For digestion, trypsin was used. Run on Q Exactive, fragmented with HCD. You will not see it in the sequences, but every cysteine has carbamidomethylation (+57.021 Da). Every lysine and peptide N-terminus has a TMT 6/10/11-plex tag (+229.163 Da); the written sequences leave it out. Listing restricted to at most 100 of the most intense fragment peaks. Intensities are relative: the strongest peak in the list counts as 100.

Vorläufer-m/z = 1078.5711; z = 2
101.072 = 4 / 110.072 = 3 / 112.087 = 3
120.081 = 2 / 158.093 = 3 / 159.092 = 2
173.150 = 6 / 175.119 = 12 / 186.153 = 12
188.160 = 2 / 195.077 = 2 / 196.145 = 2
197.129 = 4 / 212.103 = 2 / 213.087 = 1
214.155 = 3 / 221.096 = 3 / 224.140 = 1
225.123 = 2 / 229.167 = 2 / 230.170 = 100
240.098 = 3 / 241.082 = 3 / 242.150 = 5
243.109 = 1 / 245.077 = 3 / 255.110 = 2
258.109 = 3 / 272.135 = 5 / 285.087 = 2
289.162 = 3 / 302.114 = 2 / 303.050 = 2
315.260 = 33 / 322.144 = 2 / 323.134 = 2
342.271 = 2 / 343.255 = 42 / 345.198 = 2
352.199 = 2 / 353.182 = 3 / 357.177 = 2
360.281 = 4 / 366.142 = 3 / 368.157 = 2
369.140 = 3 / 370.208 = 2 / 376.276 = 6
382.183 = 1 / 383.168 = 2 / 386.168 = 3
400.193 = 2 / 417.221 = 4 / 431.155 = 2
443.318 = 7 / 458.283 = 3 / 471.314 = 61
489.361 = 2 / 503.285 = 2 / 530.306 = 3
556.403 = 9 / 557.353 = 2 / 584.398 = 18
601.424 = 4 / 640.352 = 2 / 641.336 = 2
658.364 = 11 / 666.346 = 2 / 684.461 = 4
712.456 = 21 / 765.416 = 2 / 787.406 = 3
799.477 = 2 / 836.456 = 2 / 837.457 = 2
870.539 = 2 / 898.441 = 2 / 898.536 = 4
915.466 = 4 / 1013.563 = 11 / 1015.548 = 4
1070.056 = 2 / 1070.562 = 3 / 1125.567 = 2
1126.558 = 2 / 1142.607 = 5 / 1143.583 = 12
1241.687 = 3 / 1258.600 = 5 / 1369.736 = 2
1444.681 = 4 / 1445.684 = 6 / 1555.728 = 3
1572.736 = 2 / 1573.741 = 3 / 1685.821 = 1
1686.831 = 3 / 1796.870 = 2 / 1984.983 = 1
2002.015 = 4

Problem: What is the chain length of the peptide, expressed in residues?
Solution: Residue count: 15.

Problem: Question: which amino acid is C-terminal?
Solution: Arginine, symbol R.

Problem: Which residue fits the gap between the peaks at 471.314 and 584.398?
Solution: The spacing comes out at 113.084. That corresponds to leucine or isoleucine (L/I), residue mass 113.084.

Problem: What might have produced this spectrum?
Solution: IQIQWDEVQEQLQNR (99%)

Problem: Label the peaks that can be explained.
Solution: y(1)+ at 175.119, y(2)+ at 289.162, y(3)+ at 417.221, y(4)+ at 530.306, y(5)+ at 658.364, y(6)+ at 787.406, y(7)+ at 915.466, y(9)+ at 1143.583, y(10)+ at 1258.600, y(11)+ at 1444.681, y(12)+ at 1572.736, y(13)+ at 1685.821, b(1)+ at 343.255, b(2)+ at 471.314, b(3)+ at 584.398, b(4)+ at 712.456, b(5)+ at 898.536, b(6)+ at 1013.563, b(7)+ at 1142.607, b(9)+ at 1369.736, y(1)-NH3+ at 158.093, y(2)-NH3+ at 272.135, y(3)-NH3+ at 400.193, y(5)-NH3+ at 641.336, y(7)-NH3+ at 898.441, y(9)-NH3+ at 1126.558, y(12)-NH3+ at 1555.728, y(14)-NH3+ at 1796.870, a(1)+ at 315.260, a(2)+ at 443.318, a(3)+ at 556.403, a(4)+ at 684.461, a(5)+ at 870.539, prec-NH3++ at 1070.056, internal-QI-CO at 214.155, internal-QE-H2O at 240.098, internal-QI at 242.150, internal-QN at 243.109, internal-DE at 245.077, internal-QE at 258.109, internal-WD at 302.114, internal-EVQ at 357.177, internal-QEQ-H2O at 368.157, internal-QIQ at 370.208, internal-QEQ at 386.168, internal-WDE at 431.155, immonium Q at 101.072, immonium R-NH3 at 112.087, immonium W at 159.092, cleaved tag at 230.170, prec-NH3++ isotope at 1070.562, y(11)+ isotope at 1445.684, y(12)+ isotope at 1573.741, y(13)+ isotope at 1686.831

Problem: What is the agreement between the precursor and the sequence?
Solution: Computed m/z 1078.5685, giving +2.4 ppm error.

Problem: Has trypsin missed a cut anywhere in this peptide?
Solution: Zero missed sites.